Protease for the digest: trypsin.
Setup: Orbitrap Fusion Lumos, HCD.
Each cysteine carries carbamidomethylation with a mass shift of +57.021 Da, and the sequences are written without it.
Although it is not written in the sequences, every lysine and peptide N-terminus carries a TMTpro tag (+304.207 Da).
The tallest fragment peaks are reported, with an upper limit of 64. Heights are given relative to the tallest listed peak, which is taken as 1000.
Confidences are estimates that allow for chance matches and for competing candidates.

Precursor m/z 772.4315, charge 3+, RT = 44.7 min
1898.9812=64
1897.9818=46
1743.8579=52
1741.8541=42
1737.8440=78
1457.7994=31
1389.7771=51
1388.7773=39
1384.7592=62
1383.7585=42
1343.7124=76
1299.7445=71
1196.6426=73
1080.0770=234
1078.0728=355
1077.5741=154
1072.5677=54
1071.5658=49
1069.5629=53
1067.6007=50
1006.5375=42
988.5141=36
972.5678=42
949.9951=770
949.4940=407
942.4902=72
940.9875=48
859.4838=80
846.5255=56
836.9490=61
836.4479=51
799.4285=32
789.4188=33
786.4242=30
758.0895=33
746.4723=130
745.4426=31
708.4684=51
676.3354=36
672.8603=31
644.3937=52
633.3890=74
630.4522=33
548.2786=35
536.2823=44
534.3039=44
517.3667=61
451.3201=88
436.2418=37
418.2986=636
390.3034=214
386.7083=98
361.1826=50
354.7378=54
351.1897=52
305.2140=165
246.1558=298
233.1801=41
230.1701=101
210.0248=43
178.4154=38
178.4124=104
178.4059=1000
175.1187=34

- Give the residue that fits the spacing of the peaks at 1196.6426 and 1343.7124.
  The spacing comes out at 147.0698. That corresponds to phenylalanine (F), residue mass 147.0684.

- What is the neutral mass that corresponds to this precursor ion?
  Take the m/z, subtract 1.00728, multiply what remains by 3, and you get 2314.273 Da.

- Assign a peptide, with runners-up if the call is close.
  LPETNLFETEETRK (confident)

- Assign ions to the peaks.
  intact tag 305.2140
y3^2+ 354.7378
a1 390.3034
b1 418.2986
y1 451.3201
y6^2+ 534.3039
b3 644.3937
y3 708.4684
b4 745.4426
y11^2+ 836.4479
y11^2+ isotope 836.9490
b5 859.4838
y13-NH3^2+ 940.9875
y13^2+ 949.4940
y13^2+ isotope 949.9951
b6 972.5678
y6 1067.6007
y7 1196.6426
y8 1343.7124
y13 1897.9818
y13 isotope 1898.9812

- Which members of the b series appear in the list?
  b1, b3, b4, b5 and b6.

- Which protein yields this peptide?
  Lysine--tRNA ligase (KARS1, Q15046), residues 408 to 421.

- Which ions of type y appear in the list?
  y1, y3, y6, y7, y8, y11 and y13.

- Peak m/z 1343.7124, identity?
  The peak at m/z 1343.7124 belongs to y8, i.e. the last 8 residues (FETEETRK), charge 1+.